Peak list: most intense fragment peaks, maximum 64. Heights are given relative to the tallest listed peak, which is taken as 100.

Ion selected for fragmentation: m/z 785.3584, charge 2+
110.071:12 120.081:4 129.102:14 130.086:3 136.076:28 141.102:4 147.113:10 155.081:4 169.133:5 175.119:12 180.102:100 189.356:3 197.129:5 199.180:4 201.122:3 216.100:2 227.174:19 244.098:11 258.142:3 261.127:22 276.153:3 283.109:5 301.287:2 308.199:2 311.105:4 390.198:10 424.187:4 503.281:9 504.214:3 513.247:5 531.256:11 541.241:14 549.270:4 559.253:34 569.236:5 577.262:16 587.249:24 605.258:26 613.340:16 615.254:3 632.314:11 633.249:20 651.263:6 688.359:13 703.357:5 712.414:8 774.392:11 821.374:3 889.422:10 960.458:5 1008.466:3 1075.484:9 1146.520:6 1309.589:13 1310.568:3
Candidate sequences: {"IM[+15.9949]YADADAAELNEK": 0.99}
Elemental formula: C66H104N16O26S
Calculated mass: 1568.7028 Da
Error: -0.4 ppm
Explained intensity: 31%
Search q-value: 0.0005
What each peak is:
136.076,immonium Y
261.127,b2
129.102,y1-H2O
1309.589,y12
632.314,y5
774.392,y7
390.198,y3
147.113,y1
889.422,y8
503.281,y4
1075.484,y10
1146.520,y11
960.458,y9
703.357,y6
197.129,b2-CH4SO
424.187,b3
130.086,y1-NH3
258.142,y2-H2O
276.153,y2

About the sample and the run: Sample details: organism: human gut metagenome; material: feces. Digestion enzyme: trypsin. The experiment used Q Exactive HF as its mass spectrometer.